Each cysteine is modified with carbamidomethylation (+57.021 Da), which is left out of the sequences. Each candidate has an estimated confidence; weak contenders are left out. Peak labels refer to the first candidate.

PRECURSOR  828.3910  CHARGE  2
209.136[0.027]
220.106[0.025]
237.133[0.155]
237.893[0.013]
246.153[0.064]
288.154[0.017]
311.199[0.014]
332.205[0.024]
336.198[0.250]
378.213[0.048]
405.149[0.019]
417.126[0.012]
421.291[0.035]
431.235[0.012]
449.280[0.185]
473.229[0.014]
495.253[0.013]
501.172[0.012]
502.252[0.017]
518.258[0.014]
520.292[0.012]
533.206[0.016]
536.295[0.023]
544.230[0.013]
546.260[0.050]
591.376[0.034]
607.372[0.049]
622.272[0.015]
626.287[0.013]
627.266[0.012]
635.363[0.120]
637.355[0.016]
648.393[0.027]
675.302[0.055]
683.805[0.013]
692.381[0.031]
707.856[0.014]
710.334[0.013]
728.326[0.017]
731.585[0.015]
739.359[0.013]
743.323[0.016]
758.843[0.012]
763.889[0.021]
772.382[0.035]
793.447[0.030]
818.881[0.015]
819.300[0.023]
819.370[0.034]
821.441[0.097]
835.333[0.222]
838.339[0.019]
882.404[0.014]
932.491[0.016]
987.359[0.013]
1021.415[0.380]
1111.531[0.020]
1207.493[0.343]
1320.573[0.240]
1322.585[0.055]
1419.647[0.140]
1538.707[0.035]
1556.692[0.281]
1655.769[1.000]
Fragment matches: 1655.769 (parent); 1021.415 (y8); 1207.493 (y9); 1556.692 (y12); 336.198 (b3); 1320.573 (y10); 835.333 (y7); 449.280 (b4); 237.133 (b2); 1419.647 (y11); 635.363 (b5); 821.441 (b6); 246.153 (y2); 675.302 (y6); 546.260 (y5); 607.372 (a5); 421.291 (a4); 1538.707 (y12-18); 819.370 (parent-18^2); 793.447 (a6); 209.136 (a2); 536.295 (int. HVLW); 710.334 (y11^2)
Peptide: VHVLWWCENADAR
Posterior probability: 99%
Monoisotopic mass: 1654.7674 Da
Precursor mass error: +0.0 ppm
Backbone bonds with an ion: 9 of 12
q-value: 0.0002
Precursor neutral mass: 1654.767 Da
Order not fixed by the main ion series: N9-D11, A12-R13

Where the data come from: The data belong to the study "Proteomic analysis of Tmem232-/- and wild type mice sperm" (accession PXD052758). Sample organism: Mus musculus. The study asks how loss of the transmembrane protein TMEM232 causes immotile, malformed sperm and male infertility in mice. Sperm from caudal epididymides of three Tmem232 knockout and three wild-type adult mice were compared by TMT-labelled quantitative proteomics. Sample details: material: sperm from caudal epididymis; time: 8 weeks old; multiplexed genotypes: Tmem232 knockout and wild type. Peptides were generated by digestion with trypsin. The experiment used timsTOF Pro as its mass spectrometer. The peak lists were processed by MaxQuant, which moves fragments of known charge to their 1+ m/z.